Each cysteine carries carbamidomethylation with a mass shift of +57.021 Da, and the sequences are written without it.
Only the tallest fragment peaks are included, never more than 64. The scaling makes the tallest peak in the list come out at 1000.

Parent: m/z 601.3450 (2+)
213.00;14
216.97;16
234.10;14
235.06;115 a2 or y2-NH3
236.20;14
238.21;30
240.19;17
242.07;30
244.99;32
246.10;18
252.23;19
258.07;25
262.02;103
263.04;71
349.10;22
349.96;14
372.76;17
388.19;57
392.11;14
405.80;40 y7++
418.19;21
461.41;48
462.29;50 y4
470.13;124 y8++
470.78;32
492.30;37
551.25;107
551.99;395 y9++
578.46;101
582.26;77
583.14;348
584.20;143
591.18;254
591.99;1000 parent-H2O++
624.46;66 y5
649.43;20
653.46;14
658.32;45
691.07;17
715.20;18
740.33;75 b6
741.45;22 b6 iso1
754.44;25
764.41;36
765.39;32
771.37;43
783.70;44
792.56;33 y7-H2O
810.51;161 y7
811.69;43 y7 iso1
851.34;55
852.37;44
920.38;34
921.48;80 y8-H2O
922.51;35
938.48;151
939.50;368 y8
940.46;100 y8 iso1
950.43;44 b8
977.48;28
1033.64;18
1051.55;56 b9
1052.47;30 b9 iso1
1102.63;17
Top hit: VYEGER(+6.02)PLTK(+4.03) (prob. 99%)
Modified residues: a heavy SILAC label on R6 and a SILAC label on K10
Molecular formula: C47[13C]6H82[2H]4N14O17
Calculated monoisotopic mass: 1200.6748 Da
Intensity explained: 54%
Taxon: Homo sapiens
Precursor neutral mass: 1200.675 Da
Stretches of unproven order: G4-E5, P7-L8

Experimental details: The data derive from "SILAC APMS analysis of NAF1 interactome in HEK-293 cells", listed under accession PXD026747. The sample comes from Homo sapiens. Recorded for this sample: strain: Flp-In T-REx 293; material: cells; time: 3 h induction. Cleaved with trypsin. Run on LTQ Orbitrap Elite. Fragment tolerance: 0.5 m/z.